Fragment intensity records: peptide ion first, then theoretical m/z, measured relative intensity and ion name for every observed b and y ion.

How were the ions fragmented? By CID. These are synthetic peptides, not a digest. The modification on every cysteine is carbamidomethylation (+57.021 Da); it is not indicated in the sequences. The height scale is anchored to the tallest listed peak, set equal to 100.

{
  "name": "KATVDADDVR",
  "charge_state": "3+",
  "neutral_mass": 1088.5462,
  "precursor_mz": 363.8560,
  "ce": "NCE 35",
  "x": [151.097, 175.119, 195.111, 200.139, 252.624, 258.145, 274.187, 288.143, 293.663, 301.187, 389.214, 395.190, 400.255, 408.690, 445.714, 458.225, 504.241, 515.282, 575.278, 586.320, 690.305, 701.346, 816.373],
  "rel_int": [1, 13, 10, 31, 22, 27, 25, 35, 35, 10, 100, 5, 58, 17, 17, 8, 52, 62, 13, 15, 1, 4, 1],
  "ann": ["b3²⁺", "y1", "y3²⁺", "b2", "y4²⁺", "b5²⁺", "y2", "y5²⁺", "b6²⁺", "b3", "y3", "y7²⁺", "b4", "b8²⁺", "y8²⁺", "b9²⁺", "y4", "b5", "y5", "b6", "y6", "b7", "b8"]
}

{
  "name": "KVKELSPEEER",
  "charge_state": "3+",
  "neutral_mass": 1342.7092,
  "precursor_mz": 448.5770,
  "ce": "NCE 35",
  "x": [175.119, 178.636, 217.106, 228.171, 243.158, 281.627, 299.700, 304.162, 330.153, 343.216, 356.266, 373.669, 391.742, 430.211, 433.204, 456.263, 485.308, 520.785, 558.780, 562.247, 585.306, 598.392, 608.314, 659.299, 685.424, 746.332, 782.477, 859.416, 911.520, 988.458],
  "rel_int": [6, 1, 1, 2, 1, 1, 2, 10, 100, 7, 3, 8, 11, 7, 25, 1, 3, 6, 8, 11, 5, 5, 16, 31, 17, 3, 1, 1, 1, 1],
  "ann": ["y1", "b3²⁺", "y3²⁺", "b2", "b4²⁺", "y4²⁺", "b5²⁺", "y2", "y5²⁺", "b6²⁺", "b3", "y6²⁺", "b7²⁺", "y7²⁺", "y3", "b8²⁺", "b4", "b9²⁺", "y9²⁺", "y4", "b10²⁺", "b5", "y10²⁺", "y5", "b6", "y6", "b7", "y7", "b8", "y8"]
}

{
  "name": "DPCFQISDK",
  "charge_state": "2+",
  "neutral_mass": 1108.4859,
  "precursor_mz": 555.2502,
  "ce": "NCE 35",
  "x": [213.087, 262.140, 295.661, 349.172, 369.195, 373.118, 449.210, 462.256, 497.737, 520.186, 590.314, 648.245, 737.383, 761.329, 848.361, 897.413, 963.388, 994.466],
  "rel_int": [8, 11, 1, 52, 1, 28, 100, 33, 63, 16, 42, 22, 70, 40, 11, 46, 9, 1],
  "ann": ["b2", "y2", "y5²⁺", "y3", "y6²⁺", "b3", "y7²⁺", "y4", "y8²⁺", "b4", "y5", "b5", "y6", "b6", "b7", "y7", "b8", "y8"]
}

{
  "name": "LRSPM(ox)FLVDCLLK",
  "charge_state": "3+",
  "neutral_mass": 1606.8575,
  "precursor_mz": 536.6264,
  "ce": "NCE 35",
  "x": [179.116, 187.144, 227.642, 260.197, 267.159, 270.192, 301.160, 324.673, 357.224, 373.281, 374.207, 374.694, 430.749, 431.236, 454.277, 480.770, 504.283, 533.312, 538.284, 577.801, 601.313, 618.299, 626.327, 648.339, 669.843, 674.841, 731.383, 747.407, 747.894, 748.381, 860.491, 861.465, 960.534, 1007.559, 1075.560, 1154.595, 1235.591, 1251.648],
  "rel_int": [1, 1, 2, 4, 2, 1, 7, 2, 3, 2, 24, 24, 6, 70, 10, 33, 13, 1, 1, 1, 10, 6, 2, 45, 4, 10, 25, 100, 100, 81, 7, 10, 1, 5, 1, 1, 1, 1],
  "ann": ["b3²⁺", "y3²⁺", "b4²⁺", "y2", "y4²⁺", "b2", "b5²⁺", "y5²⁺", "b3", "y3", "y6²⁺", "b6²⁺", "y7²⁺", "b7²⁺", "b4", "b8²⁺", "y8²⁺", "y4", "b9²⁺", "y9²⁺", "b5", "b10²⁺", "y10²⁺", "y5", "y11²⁺", "b11²⁺", "b12²⁺", "y6", "y12²⁺", "b6", "y7", "b7", "b8", "y8", "b9", "y9", "b10", "y10"]
}

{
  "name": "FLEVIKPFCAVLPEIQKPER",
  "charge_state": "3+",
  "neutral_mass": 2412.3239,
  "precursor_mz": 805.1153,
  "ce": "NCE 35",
  "x": [261.160, 265.158, 304.162, 329.188, 365.729, 385.730, 390.202, 401.214, 414.255, 450.251, 489.271, 498.777, 529.309, 555.319, 602.355, 603.323, 640.372, 652.857, 657.368, 709.399, 720.387, 730.450, 770.452, 793.922, 822.447, 827.503, 842.448, 899.495, 906.495, 943.018, 963.037, 974.571, 996.547, 1012.572, 1055.592, 1077.093, 1109.631, 1120.113, 1133.635, 1134.602, 1205.639, 1208.700, 1279.737, 1304.707, 1417.791, 1439.767, 1586.836, 1643.887, 1756.971],
  "rel_int": [4, 1, 1, 1, 1, 2, 7, 8, 2, 3, 14, 40, 8, 10, 16, 7, 6, 6, 10, 4, 7, 10, 16, 9, 3, 3, 31, 6, 22, 2, 17, 1, 100, 9, 1, 24, 14, 2, 2, 3, 9, 4, 2, 13, 14, 1, 1, 1, 1],
  "ann": ["b2", "y4²⁺", "y2", "y5²⁺", "b6²⁺", "y6²⁺", "b3", "y3", "b7²⁺", "y7²⁺", "b4", "y8²⁺", "y4", "y9²⁺", "b5", "b10²⁺", "y11²⁺", "b11²⁺", "y5", "b12²⁺", "y12²⁺", "b6", "y6", "y13²⁺", "b14²⁺", "b7", "y14²⁺", "y7", "y15²⁺", "b16²⁺", "y16²⁺", "b8", "y8", "y17²⁺", "b18²⁺", "y18²⁺", "y9", "b19²⁺", "y19²⁺", "b9", "b10", "y10", "y11", "b11", "b12", "y12", "y13", "b14", "b15"]
}